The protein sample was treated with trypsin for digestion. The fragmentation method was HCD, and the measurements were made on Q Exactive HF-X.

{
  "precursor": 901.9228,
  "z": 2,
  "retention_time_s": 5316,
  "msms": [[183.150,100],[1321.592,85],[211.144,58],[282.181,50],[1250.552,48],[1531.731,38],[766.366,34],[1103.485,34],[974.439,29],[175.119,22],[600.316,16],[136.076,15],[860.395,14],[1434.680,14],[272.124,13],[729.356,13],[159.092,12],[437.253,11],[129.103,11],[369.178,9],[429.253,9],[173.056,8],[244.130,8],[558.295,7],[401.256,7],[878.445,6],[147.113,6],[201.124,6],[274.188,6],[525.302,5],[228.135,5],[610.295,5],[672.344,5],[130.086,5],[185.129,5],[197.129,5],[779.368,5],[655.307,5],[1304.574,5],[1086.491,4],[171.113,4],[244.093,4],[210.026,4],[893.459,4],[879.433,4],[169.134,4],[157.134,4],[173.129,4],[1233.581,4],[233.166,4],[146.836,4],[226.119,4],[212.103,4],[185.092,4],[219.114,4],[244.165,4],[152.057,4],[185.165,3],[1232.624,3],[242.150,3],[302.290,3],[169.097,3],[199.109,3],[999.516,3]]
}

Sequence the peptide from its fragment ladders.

With a charge of 2+, the precursor at m/z 901.9228 amounts to 1801.831 Da as a neutral molecule.

y series | from C-terminus | start H2O + H+ (19.018):
y1 175.119: +156.101 = R
y2 274.188: +99.069 = V
y3 437.253: +163.065 = Y
y4 600.316: +163.063 = Y
y5 729.356: +129.040 = E
y6 860.395: +131.039 = M
y7 974.439: +114.044 = N
y8 1103.485: +129.046 = E
y9 1250.552: +147.067 = F
y10 1321.592: +71.040 = A
y11 1434.680: +113.088 = L/I
y12 1531.731: +97.051 = P
Whole peptide (MH+) minus the last y ion: 271.11 = a gap of unknown composition

In the b series, reading runs from the N-terminus and begins at a proton (1.007):
b2 173.056: +172.049 = a gap that fits D + G (order open)
b3 272.124: +99.068 = V
b4 369.178: +97.054 = P

So far the sequence reads (172.049 Da)VPLAFENMEYYVR, with masses in place of the unread parts. Each L may be isoleucine.

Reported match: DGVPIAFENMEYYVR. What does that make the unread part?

Gap 172.049 -> DG (172.048)
The whole peptide comes to 1801.835 Da, against 1801.831 measured.

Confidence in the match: very strong, 99%
Annotated peaks: 175.119 [y1]; 274.188 [y2]; 437.253 [y3]; 600.316 [y4]; 729.356 [y5]; 860.395 [y6]; 974.439 [y7]; 1103.485 [y8]; 1250.552 [y9]; 1321.592 [y10]; 1434.680 [y11]; 1531.731 [y12]; 766.366 [y12^2+]; 173.056 [b2]; 272.124 [b3]; 369.178 [b4]; 1304.574 [y10-NH3]; 244.130 [a3]; 157.134 [internal IA-CO]; 169.134 [internal VP-CO]; 183.150 [internal PI-CO]; 185.129 [internal IA]; 197.129 [internal VP]; 211.144 [internal PI]; 219.114 [internal AF]; 244.093 [internal EN]; 282.181 [internal PIA]; 429.253 [internal PIAF]; 558.295 [internal PIAFE]; 136.076 [imm Y]